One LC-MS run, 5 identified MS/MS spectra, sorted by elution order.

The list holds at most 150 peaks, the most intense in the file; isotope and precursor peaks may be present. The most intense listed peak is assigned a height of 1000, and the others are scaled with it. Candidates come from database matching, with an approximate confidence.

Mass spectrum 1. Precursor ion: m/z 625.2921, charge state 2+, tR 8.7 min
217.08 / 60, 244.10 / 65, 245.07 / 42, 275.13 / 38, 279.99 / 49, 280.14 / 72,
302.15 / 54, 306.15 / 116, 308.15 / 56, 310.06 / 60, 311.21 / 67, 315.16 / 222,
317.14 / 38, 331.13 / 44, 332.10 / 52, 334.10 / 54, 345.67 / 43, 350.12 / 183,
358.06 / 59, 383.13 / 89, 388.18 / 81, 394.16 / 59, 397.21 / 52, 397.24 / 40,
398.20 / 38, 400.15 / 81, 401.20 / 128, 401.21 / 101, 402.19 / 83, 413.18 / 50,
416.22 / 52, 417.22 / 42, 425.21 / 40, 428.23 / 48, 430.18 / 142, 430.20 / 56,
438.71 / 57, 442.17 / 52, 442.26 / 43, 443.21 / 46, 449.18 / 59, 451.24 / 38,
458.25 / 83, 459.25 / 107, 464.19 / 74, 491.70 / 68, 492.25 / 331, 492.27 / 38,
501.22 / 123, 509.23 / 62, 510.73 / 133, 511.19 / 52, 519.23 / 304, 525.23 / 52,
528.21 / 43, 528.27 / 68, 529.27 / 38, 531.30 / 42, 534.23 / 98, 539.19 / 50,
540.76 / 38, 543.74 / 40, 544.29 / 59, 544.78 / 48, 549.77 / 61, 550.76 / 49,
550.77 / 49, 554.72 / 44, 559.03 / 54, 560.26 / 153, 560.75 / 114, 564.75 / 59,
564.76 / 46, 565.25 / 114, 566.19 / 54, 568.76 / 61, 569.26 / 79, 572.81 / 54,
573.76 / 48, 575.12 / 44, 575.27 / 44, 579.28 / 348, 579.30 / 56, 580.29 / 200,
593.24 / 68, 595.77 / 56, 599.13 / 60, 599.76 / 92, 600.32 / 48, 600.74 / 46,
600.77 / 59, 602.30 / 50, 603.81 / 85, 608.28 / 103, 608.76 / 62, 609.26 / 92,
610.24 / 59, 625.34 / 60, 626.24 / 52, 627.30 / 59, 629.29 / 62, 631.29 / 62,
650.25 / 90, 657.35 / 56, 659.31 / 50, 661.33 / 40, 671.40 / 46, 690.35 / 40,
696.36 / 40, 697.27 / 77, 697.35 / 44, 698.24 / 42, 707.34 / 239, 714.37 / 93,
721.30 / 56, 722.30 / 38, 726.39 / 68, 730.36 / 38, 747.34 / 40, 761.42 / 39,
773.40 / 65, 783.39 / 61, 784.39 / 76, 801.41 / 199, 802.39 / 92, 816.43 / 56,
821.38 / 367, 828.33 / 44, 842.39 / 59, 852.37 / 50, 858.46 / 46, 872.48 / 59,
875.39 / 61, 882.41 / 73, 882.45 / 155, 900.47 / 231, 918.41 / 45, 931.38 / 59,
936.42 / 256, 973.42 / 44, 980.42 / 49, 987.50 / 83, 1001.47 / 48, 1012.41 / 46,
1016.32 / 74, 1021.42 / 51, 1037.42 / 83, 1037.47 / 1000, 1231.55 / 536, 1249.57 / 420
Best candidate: SKIEAAGGSVSED
Estimated confidence: 0.90
Modifications: none | Error: -11.0 ppm | Explained intensity: 15% | Cleavages seen: 8 of 12 | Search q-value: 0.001
Assignments: 900.47 b10, 801.41 b9, 350.12 y3, 882.45 b10-H2O, 401.21 b9²⁺, 714.37 b8, 650.25 y7, 458.25 b4, 987.50 b11, 784.39 b9-NH3, 593.24 y6, 311.21 b3-H2O, 549.77 b12-H2O²⁺, 783.39 b9-H2O, 449.18 y4, 657.35 b7, 721.30 y8, 332.10 y3-H2O, 600.32 b6, 697.35 b8-NH3, 245.07 y2-H2O, 696.36 b8-H2O, 722.30 y8 isotope

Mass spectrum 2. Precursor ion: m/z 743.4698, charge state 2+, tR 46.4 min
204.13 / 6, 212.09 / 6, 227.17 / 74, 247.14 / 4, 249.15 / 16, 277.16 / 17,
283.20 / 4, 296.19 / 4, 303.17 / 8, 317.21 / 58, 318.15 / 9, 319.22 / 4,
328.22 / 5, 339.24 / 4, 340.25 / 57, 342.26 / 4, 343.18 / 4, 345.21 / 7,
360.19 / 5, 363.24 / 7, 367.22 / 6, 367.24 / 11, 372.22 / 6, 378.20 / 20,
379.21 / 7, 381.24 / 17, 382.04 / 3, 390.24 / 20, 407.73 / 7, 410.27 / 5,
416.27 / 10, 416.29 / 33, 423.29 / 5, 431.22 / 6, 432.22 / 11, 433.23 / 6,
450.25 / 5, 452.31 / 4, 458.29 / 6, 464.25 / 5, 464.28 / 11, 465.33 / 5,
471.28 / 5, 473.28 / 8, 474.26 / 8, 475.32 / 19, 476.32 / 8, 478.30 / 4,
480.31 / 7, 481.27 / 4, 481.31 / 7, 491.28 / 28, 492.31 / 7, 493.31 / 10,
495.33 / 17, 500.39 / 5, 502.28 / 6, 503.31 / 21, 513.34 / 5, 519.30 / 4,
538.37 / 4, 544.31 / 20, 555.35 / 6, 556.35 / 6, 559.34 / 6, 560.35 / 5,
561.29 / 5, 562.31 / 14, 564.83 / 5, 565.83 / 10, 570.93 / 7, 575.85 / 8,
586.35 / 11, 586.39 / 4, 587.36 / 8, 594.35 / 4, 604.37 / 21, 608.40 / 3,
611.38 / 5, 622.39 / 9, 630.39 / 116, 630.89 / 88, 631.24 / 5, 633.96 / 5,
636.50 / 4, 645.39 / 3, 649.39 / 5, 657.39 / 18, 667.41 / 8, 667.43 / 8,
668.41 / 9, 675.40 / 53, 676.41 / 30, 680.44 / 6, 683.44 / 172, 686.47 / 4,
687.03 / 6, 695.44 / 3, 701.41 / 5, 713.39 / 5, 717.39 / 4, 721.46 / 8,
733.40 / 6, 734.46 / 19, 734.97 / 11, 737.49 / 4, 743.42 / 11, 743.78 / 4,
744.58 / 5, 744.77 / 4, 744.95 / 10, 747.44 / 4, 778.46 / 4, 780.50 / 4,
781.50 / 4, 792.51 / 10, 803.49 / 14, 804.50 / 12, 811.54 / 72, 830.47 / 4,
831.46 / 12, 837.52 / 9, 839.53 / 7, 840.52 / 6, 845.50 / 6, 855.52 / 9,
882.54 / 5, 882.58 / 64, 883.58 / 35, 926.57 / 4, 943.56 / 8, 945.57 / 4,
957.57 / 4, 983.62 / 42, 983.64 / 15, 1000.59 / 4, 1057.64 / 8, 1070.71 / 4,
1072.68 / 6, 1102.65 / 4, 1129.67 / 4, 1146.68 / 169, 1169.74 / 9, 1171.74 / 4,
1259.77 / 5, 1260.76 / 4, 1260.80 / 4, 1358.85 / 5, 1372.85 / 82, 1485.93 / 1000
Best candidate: IIIYTAKPGIVIGK
Estimated confidence: 0.99
Modifications: none | Error: -5.4 ppm | Explained intensity: 76% | Cleavages seen: 12 of 13 | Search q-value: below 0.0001
Assignments: 1485.93 parent, 683.44 y7, 1146.68 y11, 630.39 y12²⁺, 630.89 y12²⁺ isotope, 1372.85 y13, 227.17 b2, 811.54 y8, 882.58 y9, 317.21 y3, 340.25 b3, 675.40 b6, 983.62 y10, 883.58 y9 isotope, 416.29 y4, 676.41 b6 isotope, 491.28 internal IIYT, 604.37 b5, 503.31 b4, 390.24 internal IIY, 475.32 a4, 734.46 parent-H2O²⁺, 657.39 b6-H2O, 803.49 b7, 804.50 b7 isotope, 586.35 b5-H2O, 734.97 parent-H2O²⁺ isotope, 1169.74 b11, 587.36 b5-H2O isotope, 492.31 y10²⁺, 204.13 y2, 464.25 internal YTAK, 564.83 y11-H2O²⁺, 882.54 b8-H2O, 1259.77 y12, 586.39 y6, 1129.67 y11-NH3, 957.57 b9, 1260.76 y12 isotope

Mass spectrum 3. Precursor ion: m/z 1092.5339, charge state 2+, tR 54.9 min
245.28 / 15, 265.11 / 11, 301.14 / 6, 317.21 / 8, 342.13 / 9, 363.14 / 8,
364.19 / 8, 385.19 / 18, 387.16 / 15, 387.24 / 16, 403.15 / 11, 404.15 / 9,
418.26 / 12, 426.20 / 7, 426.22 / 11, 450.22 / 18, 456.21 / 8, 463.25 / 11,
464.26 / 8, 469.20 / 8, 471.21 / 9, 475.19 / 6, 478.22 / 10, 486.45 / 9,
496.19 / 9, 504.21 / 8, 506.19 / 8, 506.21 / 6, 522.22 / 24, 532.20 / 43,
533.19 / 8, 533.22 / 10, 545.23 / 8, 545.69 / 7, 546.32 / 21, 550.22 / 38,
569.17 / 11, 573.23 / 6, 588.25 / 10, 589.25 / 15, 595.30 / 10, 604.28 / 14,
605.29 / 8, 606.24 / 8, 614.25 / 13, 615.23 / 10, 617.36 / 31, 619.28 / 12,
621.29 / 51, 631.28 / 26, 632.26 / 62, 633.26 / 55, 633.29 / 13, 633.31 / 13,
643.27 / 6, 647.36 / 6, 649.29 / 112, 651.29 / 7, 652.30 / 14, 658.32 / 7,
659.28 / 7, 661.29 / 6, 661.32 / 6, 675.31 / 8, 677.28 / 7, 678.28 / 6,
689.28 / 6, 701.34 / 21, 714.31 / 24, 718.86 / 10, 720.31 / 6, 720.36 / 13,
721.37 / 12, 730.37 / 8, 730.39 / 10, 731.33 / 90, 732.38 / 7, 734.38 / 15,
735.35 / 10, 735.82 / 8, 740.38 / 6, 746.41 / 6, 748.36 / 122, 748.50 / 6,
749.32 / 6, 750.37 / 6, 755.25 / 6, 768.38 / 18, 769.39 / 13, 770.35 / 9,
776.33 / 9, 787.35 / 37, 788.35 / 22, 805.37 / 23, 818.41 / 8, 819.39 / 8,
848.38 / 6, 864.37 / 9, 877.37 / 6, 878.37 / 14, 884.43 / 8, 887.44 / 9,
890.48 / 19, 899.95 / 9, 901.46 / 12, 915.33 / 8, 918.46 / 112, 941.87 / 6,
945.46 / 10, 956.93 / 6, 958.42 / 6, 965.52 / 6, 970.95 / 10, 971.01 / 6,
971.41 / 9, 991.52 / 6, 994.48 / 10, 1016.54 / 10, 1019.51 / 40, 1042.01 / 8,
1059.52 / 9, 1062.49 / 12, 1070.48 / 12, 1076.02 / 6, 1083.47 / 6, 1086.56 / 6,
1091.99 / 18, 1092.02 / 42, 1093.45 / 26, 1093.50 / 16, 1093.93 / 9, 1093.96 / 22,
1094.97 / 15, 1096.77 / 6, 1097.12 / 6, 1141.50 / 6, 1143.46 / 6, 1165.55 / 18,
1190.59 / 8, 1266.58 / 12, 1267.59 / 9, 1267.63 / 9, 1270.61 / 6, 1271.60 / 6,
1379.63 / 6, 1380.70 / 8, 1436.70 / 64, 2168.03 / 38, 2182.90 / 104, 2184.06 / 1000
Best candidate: GNNTYVVGITGNFDDAQTAVK
Estimated confidence: 0.90
Modifications: none | Error: +1.7 ppm | Explained intensity: 29% | Cleavages seen: 12 of 20 | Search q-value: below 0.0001
Assignments: 748.36 b7, 918.46 b9, 649.29 b6, 731.33 b7-NH3, 1436.70 y14, 632.26 b6-NH3, 621.29 a6, 1019.51 b10, 550.22 b5, 617.36 y6, 631.28 b6-H2O, 522.22 a5, 805.37 b8, 546.32 y5, 768.38 y15²⁺, 1165.55 y11, 387.16 b4, 720.36 a7, 721.37 a7 isotope, 901.46 b9-NH3, 1266.58 y12, 418.26 y4, 463.25 internal TYVV, 718.86 y14²⁺, 994.48 y9, 1059.52 b11-NH3, 1190.59 b12, 533.19 b5-NH3, 732.38 y7, 991.52 a10

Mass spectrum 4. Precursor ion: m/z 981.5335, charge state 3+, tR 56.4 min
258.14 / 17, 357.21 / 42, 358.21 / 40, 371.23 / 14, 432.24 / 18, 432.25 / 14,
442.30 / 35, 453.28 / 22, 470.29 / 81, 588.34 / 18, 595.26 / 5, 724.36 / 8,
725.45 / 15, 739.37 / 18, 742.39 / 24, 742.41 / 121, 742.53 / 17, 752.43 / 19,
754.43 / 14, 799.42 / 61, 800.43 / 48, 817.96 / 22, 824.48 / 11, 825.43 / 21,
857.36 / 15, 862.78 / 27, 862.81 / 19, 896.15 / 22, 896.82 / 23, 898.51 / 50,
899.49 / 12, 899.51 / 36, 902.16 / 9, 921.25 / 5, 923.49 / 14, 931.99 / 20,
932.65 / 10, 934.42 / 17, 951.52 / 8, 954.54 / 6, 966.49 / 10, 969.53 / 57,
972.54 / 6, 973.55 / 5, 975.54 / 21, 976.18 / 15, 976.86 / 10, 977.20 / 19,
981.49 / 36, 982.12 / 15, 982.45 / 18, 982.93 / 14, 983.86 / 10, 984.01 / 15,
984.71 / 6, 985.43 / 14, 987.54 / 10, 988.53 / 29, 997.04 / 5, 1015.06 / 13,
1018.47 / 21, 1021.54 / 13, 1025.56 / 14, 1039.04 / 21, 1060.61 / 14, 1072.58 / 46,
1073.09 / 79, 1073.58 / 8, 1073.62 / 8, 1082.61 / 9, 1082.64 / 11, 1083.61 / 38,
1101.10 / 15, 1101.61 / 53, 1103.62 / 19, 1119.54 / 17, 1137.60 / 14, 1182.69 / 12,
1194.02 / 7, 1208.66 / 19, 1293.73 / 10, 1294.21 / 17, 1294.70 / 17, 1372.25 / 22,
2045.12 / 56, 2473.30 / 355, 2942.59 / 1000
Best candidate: SGIVLPGQAQEKPQQAEVIAVGPGGVVEGK
Estimated confidence: 0.90
Modifications: none | Error: -2.9 ppm | Explained intensity: 67% | Cleavages seen: 12 of 29 | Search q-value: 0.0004
Assignments: 2942.59 parent, 2473.30 y25, 742.41 y8, 470.29 b5, 1073.09 b21²⁺ isotope, 799.42 y9, 969.53 y11, 2045.12 b20, 898.51 y10, 800.43 y9 isotope, 1072.58 b21²⁺, 357.21 b4, 899.51 y10 isotope, 975.54 parent-H2O³⁺, 752.43 b8, 1208.66 b12, 588.34 y6, 1101.10 b22²⁺, 432.25 y4, 923.49 y19-NH3²⁺, 987.54 b19²⁺, 1082.61 y12, 951.52 b10

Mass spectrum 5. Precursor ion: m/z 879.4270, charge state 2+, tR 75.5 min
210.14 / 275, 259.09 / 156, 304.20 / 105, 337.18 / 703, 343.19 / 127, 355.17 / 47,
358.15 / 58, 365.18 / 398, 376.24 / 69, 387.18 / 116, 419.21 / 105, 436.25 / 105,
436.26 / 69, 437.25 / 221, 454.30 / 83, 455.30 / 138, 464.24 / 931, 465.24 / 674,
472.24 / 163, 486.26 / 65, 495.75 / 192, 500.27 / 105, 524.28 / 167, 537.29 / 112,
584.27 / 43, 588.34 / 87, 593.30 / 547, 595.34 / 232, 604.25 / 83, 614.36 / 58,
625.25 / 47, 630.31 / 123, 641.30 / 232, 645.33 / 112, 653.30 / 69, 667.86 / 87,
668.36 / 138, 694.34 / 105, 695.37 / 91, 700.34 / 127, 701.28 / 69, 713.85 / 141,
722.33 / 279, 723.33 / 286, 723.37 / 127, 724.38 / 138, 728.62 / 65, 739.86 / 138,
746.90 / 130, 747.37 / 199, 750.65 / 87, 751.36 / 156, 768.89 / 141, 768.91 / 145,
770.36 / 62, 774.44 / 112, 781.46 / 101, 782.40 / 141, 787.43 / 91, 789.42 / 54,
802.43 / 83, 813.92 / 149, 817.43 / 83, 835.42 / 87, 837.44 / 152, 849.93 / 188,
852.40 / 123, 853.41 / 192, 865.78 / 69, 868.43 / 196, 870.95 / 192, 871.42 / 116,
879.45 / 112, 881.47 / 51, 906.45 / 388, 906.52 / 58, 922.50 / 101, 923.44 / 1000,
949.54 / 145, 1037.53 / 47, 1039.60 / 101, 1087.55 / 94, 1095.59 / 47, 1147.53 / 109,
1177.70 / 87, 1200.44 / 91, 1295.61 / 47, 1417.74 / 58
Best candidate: (-17.03)-QGPVVEELAEEGYAVGK
Estimated confidence: 0.90
Modifications: cyclisation to pyroglutamate on the N-terminus | Error: -7.1 ppm | Explained intensity: 30% | Cleavages seen: 8 of 16 | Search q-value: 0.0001
Assignments: 923.44 y9, 464.24 b5, 593.30 b6, 365.18 b4, 906.45 b9, 722.33 b7, 723.37 y7, 852.40 y8, 537.29 y5, 1147.53 y11-H2O, 694.34 a7, 835.42 b8

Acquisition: Proteolytic enzyme: trypsin.